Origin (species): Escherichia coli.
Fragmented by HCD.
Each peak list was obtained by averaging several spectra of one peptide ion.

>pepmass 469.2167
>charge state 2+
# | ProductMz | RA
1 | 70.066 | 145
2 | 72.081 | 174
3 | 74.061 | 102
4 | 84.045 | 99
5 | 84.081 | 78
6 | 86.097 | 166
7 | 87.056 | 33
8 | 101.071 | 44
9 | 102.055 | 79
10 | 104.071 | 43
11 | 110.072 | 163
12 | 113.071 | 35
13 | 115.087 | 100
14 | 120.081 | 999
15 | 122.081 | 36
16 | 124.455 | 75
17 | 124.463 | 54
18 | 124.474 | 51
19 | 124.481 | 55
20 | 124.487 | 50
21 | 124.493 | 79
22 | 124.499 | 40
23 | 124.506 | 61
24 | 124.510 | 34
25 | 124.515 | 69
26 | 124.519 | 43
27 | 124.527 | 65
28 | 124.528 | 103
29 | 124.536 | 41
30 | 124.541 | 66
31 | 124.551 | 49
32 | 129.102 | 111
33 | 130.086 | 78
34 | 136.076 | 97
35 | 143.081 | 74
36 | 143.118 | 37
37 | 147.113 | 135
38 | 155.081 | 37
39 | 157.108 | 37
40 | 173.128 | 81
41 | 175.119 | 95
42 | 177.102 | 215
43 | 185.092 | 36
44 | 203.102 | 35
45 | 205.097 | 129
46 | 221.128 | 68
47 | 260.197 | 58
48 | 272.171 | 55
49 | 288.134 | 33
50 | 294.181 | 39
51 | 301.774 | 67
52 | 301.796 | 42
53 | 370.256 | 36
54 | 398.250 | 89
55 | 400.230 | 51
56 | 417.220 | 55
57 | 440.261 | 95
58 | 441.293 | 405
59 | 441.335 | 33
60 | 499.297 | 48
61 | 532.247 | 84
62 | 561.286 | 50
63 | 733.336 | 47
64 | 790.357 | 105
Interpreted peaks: [(147.113, "y1+ +K"), (260.197, "y2+ +L"), (561.286, "y5+ +GDE"), (733.336, "y7+ +GD"), (790.357, "y8+ +G"), (205.097, "b2+ +FG"), (129.102, "y1-H2O+"), (130.086, "y1-NH3+"), (177.102, "a2+"), (84.045, "immonium E-H2O"), (84.081, "immonium K-NH3"), (86.097, "immonium L/I"), (102.055, "immonium E"), (120.081, "immonium F")]
ID: FGGDGDELK (confidence 99%)
Chemical formula: C40H60N10O16 | Calculated mass: 936.4189 Da | Explained intensity: 40% | Cleavages seen: 5 of 8 | Source protein: Alpha-2-macroglobulin (yfhM, P76578) | Location: 947-955 | Organism: Escherichia coli | Residues the ladder does not order: G3-D4, G5-E7